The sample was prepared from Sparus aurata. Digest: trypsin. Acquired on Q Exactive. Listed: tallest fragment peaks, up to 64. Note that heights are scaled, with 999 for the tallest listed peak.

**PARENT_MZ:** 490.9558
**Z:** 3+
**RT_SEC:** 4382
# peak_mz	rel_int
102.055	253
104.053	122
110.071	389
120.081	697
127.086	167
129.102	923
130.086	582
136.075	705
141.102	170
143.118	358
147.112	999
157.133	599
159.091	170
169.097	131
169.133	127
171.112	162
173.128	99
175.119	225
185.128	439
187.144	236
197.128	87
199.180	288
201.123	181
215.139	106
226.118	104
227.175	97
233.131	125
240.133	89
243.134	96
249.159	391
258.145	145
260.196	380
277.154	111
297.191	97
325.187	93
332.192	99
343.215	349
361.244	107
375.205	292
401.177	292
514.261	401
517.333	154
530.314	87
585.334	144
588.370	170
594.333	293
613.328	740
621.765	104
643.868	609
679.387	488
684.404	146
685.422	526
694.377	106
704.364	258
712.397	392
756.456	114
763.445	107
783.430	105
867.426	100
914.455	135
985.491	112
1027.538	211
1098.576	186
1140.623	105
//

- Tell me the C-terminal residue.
  Lysine, i.e. K.

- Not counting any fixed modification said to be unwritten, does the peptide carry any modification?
  None to report.

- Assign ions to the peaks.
  147.112 y1; 260.196 y2; 187.144 y3 2+; 594.333 y10 2+; 643.868 y11 2+; 679.387 y12 2+; 185.128 b2; 985.491 b9; 1098.576 b10; 129.102 y1-H2O; 130.086 y1-NH3; 585.334 y10-H2O 2+; 157.133 a2; 102.055 imm(E)

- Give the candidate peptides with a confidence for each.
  {"LAVEETRGELLLK": "firm, 99%"}

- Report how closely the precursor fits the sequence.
  m/z calculated: 490.9557. Resulting error: +0.2 ppm.

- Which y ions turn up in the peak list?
  y1, y2, y3, y10, y11 and y12.

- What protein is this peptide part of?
  N-alpha-acetyltransferase 15, NatA auxiliary subunit a (NAA15, A0A671VBG6), residues 246 to 258.